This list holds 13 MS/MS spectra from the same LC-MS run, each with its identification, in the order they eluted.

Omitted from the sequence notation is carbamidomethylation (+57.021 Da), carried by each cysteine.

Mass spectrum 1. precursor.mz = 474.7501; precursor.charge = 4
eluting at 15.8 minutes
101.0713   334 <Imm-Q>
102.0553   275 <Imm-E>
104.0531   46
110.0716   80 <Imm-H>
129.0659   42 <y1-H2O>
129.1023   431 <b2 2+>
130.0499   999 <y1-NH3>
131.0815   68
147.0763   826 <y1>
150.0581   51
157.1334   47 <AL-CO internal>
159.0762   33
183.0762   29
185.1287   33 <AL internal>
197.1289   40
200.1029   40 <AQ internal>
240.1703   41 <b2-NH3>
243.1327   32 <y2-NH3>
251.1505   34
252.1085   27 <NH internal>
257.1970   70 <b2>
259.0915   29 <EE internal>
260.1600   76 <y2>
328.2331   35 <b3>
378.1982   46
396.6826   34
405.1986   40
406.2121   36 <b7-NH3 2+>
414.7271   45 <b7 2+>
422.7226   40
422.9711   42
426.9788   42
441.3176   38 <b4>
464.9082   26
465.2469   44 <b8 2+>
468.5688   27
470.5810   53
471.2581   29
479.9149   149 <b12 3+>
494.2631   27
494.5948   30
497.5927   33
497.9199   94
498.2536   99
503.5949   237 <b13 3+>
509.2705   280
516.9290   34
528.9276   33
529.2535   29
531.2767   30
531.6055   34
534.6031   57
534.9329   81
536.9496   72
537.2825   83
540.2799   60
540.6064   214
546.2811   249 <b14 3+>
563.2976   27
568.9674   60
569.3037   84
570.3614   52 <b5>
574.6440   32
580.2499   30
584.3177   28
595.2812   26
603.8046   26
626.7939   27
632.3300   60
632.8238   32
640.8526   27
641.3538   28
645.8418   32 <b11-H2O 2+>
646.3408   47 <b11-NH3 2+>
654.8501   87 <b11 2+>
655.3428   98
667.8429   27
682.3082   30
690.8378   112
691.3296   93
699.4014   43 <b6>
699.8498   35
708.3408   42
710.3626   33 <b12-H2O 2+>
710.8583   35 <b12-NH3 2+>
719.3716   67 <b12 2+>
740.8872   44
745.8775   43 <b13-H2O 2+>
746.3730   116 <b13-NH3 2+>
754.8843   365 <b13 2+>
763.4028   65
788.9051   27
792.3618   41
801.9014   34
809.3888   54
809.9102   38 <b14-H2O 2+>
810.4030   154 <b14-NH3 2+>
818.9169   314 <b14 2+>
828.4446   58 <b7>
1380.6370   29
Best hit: KKALEEETKNHEAQIQ (confidence 0.99)
Chemical formula: C80H134N24O29; From protein: Myosin-10 (MYH10, P35580); Species: Homo sapiens; Order not fixed by the main ion series: K9-H11

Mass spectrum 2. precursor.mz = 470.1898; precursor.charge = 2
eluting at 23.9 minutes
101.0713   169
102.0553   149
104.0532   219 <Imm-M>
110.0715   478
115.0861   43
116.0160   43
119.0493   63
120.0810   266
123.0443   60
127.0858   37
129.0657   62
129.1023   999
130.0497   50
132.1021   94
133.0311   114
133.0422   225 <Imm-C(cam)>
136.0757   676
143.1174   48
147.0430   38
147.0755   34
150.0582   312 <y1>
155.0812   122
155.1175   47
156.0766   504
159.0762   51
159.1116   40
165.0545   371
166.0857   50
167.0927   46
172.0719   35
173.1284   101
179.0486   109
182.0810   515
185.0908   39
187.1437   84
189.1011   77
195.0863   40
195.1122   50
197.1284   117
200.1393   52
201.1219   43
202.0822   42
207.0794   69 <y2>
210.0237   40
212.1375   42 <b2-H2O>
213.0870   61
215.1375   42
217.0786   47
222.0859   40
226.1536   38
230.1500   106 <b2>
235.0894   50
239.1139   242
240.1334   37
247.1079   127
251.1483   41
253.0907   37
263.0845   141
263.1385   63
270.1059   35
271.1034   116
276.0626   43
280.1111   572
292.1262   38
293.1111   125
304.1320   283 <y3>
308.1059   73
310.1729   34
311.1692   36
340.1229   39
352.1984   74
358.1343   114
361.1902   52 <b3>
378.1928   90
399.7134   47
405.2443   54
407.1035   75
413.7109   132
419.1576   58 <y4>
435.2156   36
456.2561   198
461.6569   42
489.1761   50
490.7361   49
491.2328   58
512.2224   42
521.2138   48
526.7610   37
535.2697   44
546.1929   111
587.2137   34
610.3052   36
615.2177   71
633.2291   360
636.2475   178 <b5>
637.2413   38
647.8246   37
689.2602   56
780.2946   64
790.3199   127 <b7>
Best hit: TKMCDPGM (confidence 0.90)
Chemical formula: C36H62N10O13S3; From protein: Calcium/calmodulin-dependent protein kinase type II subunit alpha (CAMK2A, Q9UQM7); Species: Homo sapiens; Order not fixed by the main ion series: T1-K2

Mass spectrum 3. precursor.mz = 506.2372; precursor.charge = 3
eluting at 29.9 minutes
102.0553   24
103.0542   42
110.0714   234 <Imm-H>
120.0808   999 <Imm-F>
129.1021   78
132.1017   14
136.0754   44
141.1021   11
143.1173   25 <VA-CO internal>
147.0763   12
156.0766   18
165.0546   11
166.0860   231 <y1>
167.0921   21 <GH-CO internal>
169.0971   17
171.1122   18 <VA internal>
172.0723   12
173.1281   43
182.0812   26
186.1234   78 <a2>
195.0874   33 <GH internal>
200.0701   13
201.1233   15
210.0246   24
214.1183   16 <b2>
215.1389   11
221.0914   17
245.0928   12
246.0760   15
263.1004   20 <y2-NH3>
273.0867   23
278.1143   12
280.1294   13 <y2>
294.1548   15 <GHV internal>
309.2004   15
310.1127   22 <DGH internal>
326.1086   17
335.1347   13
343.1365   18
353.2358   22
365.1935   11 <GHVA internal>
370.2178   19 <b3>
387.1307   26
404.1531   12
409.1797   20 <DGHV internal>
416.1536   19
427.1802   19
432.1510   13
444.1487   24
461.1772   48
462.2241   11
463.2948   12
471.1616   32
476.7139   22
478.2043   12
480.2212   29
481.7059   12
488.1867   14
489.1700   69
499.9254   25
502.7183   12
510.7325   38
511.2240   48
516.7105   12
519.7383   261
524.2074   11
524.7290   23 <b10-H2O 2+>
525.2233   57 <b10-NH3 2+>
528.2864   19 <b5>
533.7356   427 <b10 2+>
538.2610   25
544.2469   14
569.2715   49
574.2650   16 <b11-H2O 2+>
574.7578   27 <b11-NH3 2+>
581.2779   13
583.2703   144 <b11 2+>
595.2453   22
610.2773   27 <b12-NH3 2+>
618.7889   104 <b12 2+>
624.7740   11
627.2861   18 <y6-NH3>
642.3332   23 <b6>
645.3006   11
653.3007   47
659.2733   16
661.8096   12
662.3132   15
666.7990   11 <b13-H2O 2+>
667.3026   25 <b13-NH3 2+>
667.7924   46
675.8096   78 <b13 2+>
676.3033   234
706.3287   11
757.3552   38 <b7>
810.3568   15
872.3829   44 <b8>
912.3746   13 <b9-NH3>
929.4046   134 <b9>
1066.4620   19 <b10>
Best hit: NVRGTNDDGHVANF selected as M+1 (confidence 0.99)
Chemical formula: C62H94N22O23; From protein: Synaptojanin-1 (SYNJ1, O43426); Species: Homo sapiens; Order not fixed by the main ion series: N1-V2, G4-T5

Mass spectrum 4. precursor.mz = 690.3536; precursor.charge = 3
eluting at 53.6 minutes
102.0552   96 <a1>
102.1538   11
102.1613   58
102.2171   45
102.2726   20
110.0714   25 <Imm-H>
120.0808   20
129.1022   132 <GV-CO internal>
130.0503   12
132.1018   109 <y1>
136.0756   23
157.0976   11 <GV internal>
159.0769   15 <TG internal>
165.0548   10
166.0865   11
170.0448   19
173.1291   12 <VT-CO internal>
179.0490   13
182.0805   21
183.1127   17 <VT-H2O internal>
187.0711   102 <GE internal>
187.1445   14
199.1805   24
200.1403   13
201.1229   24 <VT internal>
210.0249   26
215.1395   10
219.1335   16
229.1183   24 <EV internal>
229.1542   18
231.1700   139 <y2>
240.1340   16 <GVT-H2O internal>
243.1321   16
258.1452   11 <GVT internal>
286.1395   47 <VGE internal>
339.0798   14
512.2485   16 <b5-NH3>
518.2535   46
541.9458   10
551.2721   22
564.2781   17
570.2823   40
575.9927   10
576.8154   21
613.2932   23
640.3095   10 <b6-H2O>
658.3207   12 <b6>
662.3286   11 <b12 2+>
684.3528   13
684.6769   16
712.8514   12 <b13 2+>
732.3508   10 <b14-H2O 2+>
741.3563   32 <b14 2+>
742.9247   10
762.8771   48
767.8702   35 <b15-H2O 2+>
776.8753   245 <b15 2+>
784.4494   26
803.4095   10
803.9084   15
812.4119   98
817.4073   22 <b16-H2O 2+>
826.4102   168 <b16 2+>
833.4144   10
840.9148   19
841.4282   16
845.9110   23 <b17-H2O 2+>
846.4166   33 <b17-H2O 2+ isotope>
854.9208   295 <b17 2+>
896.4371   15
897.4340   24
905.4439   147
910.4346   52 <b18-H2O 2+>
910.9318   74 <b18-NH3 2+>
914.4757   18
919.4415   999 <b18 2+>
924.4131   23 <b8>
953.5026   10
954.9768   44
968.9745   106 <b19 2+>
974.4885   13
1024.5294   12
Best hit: ETAAREHESRGVTGAVGEVL selected as M+1 (confidence 0.99)
Chemical formula: C85H142N28O32; From protein: Autophagy-related protein 2 homolog B (ATG2B, Q96BY7); Species: Homo sapiens; Order not fixed by the main ion series: E1-E6, H7-E8, S9-V12

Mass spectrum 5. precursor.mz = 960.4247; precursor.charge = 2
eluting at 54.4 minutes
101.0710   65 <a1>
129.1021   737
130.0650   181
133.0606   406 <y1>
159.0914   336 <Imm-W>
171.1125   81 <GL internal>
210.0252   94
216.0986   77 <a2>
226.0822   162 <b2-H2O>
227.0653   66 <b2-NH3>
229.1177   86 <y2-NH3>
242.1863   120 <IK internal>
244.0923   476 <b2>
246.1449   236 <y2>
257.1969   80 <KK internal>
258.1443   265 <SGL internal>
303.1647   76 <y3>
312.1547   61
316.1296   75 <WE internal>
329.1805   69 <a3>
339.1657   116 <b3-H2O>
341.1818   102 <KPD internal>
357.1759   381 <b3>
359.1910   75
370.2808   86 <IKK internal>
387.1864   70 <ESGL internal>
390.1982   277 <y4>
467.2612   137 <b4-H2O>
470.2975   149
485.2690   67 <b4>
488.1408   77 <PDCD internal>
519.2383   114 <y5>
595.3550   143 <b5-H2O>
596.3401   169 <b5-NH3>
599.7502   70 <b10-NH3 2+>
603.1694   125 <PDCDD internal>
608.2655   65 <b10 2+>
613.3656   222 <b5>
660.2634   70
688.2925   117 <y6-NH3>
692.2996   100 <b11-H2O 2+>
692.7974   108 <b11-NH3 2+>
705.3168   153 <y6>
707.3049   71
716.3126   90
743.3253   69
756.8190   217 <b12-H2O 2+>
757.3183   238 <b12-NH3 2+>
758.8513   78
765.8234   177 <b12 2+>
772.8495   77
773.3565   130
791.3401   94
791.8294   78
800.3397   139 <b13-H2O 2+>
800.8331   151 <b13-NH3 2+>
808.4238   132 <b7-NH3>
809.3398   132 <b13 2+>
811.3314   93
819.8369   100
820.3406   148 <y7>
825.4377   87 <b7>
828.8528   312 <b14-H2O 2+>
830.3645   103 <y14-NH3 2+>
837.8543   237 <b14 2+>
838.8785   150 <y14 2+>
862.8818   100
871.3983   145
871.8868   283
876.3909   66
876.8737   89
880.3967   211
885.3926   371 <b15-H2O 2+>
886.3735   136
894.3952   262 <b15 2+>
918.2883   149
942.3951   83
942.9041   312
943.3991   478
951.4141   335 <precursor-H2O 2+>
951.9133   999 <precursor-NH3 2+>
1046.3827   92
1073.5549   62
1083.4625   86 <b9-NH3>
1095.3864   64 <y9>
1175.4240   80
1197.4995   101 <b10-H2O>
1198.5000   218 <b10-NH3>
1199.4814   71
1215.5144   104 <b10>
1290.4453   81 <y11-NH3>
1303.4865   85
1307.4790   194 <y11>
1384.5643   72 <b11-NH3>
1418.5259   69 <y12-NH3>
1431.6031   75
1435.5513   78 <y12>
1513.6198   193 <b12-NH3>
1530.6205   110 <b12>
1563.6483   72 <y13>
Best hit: QDIKKPDCDDWESGLN (confidence 0.99)
Chemical formula: C80H122N22O31S; From protein: Ferritin heavy chain (FTH1, P02794); Species: Homo sapiens; Order not fixed by the main ion series: Q1-D2, P6-D7, C8-D9

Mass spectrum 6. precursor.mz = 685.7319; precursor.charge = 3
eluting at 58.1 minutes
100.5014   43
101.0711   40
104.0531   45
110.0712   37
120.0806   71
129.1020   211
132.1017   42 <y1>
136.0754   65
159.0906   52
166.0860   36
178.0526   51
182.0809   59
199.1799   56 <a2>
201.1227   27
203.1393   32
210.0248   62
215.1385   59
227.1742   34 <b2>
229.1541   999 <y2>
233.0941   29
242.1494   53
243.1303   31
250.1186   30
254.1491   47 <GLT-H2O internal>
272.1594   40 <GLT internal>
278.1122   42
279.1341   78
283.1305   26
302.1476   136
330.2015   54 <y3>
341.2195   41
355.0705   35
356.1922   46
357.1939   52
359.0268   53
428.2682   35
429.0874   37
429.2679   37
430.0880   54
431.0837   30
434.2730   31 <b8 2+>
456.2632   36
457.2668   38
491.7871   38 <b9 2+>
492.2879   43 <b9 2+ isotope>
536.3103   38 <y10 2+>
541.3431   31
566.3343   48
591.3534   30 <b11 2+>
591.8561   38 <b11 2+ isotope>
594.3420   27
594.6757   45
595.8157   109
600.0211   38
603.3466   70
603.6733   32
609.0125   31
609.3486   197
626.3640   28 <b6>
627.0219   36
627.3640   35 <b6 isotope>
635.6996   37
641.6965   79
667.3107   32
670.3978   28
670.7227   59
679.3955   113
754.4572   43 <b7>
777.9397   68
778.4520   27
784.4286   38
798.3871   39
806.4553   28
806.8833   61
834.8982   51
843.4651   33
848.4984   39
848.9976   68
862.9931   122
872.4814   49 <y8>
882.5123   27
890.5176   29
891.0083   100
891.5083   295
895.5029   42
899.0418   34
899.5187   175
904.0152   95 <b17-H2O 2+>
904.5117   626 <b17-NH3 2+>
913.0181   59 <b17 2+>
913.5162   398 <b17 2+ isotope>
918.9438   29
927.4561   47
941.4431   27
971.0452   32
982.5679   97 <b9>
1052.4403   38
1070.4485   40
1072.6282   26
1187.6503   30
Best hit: LLDRGAKIDAKTRDGLTPL selected as M+2 (confidence 0.99)
Chemical formula: C89H157N27O28; From protein: Ankyrin-3 (ANK3, Q12955); Species: Homo sapiens; Order not fixed by the main ion series: D3-A6, A10-K11, T12-L16

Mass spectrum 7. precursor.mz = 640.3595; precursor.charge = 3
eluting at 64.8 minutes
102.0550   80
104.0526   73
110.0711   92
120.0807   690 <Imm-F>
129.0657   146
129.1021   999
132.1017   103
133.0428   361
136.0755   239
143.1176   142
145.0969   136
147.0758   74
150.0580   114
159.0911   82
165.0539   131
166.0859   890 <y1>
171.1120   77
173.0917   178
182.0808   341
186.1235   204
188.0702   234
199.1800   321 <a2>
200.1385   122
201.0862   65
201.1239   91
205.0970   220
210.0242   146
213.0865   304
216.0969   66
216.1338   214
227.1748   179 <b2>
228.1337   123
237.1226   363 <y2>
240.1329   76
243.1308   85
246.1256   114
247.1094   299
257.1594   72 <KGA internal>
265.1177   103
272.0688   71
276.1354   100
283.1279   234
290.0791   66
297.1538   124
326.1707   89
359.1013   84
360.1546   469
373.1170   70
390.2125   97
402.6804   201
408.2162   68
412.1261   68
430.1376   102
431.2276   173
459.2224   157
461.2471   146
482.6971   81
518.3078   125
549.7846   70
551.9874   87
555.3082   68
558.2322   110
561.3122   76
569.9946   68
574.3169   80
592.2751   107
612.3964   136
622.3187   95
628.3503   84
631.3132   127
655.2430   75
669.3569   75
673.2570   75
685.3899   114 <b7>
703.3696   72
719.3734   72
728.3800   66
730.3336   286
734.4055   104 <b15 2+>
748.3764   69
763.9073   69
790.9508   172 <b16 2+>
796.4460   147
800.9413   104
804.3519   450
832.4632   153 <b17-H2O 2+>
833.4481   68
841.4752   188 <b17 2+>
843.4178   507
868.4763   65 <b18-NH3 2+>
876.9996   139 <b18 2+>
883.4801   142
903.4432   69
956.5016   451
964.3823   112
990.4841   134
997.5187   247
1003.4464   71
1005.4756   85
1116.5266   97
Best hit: LLSKGADKTVKGPDGLTAF selected as M+1 (confidence 0.90)
Chemical formula: C86H144N22O27; From protein: Myotrophin (MTPN, P58546); Species: Homo sapiens; Order not fixed by the main ion series: S3-D7, K8-G15

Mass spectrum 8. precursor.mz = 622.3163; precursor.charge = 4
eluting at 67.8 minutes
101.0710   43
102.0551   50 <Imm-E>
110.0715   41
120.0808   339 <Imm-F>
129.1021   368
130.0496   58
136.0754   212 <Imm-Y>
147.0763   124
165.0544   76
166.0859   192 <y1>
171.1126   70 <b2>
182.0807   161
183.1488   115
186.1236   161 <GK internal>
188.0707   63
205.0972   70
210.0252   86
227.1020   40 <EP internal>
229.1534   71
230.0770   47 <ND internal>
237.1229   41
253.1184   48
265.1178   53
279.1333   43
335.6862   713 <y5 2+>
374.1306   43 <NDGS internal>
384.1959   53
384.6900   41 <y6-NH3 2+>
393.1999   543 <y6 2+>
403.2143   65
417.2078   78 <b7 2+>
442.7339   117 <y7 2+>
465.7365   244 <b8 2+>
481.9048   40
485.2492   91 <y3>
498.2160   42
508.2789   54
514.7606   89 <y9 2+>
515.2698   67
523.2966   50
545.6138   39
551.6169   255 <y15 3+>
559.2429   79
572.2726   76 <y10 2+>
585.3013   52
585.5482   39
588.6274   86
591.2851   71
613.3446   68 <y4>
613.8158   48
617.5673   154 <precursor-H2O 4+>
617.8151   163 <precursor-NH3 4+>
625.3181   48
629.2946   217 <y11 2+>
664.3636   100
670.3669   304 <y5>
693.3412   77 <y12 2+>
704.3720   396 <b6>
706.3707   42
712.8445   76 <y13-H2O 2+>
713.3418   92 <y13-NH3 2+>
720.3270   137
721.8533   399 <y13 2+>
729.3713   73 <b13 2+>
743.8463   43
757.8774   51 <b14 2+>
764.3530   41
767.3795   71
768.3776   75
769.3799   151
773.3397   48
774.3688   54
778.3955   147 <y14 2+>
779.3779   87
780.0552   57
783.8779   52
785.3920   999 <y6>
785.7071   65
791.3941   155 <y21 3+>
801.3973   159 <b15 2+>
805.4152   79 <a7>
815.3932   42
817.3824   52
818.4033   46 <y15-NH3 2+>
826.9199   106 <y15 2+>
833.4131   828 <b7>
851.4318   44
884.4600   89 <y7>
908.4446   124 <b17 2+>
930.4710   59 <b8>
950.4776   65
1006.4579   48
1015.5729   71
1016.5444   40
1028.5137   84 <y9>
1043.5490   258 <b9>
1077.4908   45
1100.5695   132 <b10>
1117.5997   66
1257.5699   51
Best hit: IGVRYDEPLGKNDGSVN[Deamidated]GKRYF selected as M+1 (confidence 0.90)
Chemical formula: C110H169N31O35; From protein: Tubulin-folding cofactor B (TBCB, Q99426); Species: Homo sapiens; Order not fixed by the main ion series: V3-D6, R20-Y21

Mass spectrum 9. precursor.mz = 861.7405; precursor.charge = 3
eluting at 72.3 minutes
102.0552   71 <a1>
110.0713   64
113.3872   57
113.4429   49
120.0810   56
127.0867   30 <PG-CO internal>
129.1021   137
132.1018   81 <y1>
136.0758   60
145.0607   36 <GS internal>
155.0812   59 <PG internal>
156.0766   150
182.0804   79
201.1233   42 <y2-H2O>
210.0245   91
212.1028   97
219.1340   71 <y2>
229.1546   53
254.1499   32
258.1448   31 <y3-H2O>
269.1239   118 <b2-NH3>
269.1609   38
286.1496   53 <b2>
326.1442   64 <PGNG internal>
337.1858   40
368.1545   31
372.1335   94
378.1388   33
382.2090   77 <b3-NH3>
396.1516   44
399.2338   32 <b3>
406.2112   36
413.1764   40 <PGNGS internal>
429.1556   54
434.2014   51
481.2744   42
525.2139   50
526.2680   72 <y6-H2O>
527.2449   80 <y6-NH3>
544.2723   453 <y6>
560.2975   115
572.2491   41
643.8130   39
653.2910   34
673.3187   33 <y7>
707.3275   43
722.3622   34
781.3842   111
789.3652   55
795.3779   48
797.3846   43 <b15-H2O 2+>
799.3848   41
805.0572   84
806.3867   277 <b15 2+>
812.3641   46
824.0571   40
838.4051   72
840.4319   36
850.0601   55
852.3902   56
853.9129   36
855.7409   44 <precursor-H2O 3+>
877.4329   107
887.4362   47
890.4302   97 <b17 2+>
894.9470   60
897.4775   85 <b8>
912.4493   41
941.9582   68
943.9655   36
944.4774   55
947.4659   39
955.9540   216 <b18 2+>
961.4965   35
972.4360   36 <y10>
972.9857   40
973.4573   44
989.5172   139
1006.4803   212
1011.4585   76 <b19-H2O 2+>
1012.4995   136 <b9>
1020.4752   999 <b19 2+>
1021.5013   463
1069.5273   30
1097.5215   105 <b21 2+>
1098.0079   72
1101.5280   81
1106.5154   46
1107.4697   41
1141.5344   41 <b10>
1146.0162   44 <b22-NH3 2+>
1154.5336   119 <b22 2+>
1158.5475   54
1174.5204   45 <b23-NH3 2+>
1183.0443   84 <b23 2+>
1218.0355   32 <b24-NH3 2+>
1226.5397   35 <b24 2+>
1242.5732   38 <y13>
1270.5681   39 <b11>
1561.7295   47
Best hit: ERLQAALDDEEAGGRPAMEPGNGSL (confidence 0.99)
Chemical formula: C105H171N33O41S; From protein: Heterogeneous nuclear ribonucleoprotein U (HNRNPU, Q00839); Species: Homo sapiens; Order not fixed by the main ion series: E1-R2, Q4-D8, G13-R15, P16-A17, P20-G21

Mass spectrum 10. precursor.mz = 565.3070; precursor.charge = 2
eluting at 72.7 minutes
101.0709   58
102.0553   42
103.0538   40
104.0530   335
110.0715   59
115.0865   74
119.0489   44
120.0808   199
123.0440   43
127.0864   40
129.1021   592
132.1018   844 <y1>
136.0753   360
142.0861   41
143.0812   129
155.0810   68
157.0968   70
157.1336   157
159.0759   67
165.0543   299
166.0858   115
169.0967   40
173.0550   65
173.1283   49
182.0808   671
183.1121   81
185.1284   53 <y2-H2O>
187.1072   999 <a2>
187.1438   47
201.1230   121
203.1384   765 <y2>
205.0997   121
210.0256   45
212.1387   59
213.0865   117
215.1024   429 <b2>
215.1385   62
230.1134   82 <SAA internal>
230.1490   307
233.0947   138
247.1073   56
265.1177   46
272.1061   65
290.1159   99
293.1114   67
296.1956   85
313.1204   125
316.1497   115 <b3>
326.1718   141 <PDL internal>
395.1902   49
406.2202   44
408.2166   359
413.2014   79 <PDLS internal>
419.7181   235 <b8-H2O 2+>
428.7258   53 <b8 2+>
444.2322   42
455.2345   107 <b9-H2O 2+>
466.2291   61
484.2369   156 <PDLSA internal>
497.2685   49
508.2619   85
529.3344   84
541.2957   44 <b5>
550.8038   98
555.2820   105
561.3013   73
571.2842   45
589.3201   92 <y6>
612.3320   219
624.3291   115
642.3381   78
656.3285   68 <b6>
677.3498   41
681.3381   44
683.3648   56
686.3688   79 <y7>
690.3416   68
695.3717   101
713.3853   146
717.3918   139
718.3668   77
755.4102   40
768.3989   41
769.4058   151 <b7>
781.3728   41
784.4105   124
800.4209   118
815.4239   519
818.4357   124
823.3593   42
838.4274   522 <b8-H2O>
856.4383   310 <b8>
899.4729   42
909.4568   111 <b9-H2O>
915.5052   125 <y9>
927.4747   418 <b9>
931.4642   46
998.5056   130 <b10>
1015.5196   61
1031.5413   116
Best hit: DVTKPDLSAAL (confidence 0.99)
Chemical formula: C49H84N12O18; From protein: Neurofilament light polypeptide (NEFL, P07196); Species: Homo sapiens; Order not fixed by the main ion series: D1-V2

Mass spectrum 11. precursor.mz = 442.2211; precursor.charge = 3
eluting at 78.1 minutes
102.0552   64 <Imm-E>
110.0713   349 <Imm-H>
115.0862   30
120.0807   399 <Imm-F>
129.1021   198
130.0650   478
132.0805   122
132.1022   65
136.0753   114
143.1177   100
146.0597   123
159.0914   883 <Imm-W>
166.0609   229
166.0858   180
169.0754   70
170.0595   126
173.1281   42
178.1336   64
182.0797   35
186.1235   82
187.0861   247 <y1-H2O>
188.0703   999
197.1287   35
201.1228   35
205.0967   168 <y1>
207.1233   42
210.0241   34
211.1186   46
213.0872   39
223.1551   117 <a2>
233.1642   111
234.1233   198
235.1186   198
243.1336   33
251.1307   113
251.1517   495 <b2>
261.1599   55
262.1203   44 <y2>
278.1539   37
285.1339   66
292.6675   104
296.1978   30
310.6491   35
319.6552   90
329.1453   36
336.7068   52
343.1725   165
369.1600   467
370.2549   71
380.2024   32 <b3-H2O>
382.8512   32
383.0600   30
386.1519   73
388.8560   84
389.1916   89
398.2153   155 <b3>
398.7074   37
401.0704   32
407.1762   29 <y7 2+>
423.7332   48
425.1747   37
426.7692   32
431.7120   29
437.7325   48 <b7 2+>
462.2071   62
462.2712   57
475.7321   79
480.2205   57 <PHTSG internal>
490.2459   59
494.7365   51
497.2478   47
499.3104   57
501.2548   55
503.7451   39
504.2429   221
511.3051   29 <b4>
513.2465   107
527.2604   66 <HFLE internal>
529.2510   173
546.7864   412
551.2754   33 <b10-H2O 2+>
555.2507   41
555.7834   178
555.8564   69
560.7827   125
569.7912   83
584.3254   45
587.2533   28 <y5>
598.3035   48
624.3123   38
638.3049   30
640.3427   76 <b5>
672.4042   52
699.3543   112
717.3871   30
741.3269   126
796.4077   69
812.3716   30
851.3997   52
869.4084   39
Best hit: LHFLEPHTSGW selected as M+1 (confidence 0.98)
Chemical formula: C63H86N16O16; From protein: Kinesin-like protein KIF1A (KIF1A, Q12756); Species: Homo sapiens; Order not fixed by the main ion series: L1-H2, T8-S9

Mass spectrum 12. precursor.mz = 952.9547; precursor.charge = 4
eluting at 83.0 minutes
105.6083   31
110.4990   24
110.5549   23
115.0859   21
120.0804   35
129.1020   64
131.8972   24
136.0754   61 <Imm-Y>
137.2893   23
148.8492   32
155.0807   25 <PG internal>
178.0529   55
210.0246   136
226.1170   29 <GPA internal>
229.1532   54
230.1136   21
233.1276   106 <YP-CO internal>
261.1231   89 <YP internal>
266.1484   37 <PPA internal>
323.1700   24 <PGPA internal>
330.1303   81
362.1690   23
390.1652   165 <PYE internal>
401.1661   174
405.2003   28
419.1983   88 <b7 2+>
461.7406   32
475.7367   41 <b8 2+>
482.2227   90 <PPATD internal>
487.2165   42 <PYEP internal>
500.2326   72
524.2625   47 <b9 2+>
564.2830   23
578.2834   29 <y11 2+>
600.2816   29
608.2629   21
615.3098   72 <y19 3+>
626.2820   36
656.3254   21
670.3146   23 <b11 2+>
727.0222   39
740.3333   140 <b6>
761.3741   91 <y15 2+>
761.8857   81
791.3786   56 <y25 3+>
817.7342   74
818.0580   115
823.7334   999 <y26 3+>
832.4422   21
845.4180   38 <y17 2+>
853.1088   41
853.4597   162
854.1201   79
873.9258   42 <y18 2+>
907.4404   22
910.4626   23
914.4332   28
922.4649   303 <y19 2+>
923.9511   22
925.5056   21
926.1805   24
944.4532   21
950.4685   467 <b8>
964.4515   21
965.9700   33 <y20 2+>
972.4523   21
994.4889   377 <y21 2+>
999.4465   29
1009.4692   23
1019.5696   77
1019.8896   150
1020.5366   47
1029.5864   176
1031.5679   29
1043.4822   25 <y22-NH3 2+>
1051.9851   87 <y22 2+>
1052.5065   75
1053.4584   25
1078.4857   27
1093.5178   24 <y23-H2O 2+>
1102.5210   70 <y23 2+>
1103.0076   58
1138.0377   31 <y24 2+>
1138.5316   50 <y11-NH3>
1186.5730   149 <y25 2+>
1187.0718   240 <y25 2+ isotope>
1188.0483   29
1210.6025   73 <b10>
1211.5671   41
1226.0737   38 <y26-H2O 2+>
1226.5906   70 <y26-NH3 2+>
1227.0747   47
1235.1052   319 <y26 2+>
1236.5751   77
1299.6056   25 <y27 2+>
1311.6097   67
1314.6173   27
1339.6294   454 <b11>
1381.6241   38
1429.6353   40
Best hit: AYREGYPLPYEPPATDGSPGPAPAPTPGPGAGRRDSW selected as M+1 (confidence 0.90)
Chemical formula: C171H247N47O53; From protein: Disks large-associated protein 3 (DLGAP3, O95886); Species: Homo sapiens; Order not fixed by the main ion series: A1-Y6, P21-A22, P23-T26, P27-W37

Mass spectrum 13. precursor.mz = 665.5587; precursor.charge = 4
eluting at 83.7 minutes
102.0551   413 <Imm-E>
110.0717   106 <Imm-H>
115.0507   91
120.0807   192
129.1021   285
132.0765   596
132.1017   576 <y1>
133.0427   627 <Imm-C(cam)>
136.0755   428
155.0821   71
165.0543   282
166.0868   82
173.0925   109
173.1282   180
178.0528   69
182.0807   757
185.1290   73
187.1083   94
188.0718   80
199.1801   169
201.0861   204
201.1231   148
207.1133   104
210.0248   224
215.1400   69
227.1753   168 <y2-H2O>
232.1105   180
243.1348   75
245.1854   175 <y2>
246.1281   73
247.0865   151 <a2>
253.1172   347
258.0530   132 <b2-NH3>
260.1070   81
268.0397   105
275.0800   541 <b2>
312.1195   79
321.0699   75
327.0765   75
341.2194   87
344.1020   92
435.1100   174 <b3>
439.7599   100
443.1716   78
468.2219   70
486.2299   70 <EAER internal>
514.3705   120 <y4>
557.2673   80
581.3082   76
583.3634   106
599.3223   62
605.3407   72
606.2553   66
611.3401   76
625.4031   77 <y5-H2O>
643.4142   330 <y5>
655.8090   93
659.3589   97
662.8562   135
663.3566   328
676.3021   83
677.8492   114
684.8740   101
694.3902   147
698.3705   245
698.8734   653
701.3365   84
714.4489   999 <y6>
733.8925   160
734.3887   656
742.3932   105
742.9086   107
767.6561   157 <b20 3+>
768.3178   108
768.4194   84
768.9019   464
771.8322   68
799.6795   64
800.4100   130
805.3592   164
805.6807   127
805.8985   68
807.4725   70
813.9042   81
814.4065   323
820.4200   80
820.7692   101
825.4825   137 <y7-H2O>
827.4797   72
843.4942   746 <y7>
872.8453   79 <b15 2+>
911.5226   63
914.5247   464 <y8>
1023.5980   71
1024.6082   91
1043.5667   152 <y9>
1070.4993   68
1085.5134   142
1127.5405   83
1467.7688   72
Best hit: NCCVDEEHGKGSLEEAEAERLLL selected as M+1 (confidence 0.99)
Chemical formula: C108H176N32O42S2; From protein: Anillin (ANLN, Q9NQW6); Species: Homo sapiens; Order not fixed by the main ion series: N1-C2, V4-E14

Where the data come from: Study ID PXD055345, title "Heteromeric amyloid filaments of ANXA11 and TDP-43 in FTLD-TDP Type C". Sample from Homo sapiens. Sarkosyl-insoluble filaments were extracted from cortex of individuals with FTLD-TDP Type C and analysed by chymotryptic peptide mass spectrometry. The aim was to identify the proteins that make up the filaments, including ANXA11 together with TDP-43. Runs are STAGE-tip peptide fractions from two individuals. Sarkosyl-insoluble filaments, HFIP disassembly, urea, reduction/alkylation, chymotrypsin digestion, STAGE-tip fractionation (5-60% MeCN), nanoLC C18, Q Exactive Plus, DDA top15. Digest: chymotrypsin. Setup: Q Exactive Plus, HCD.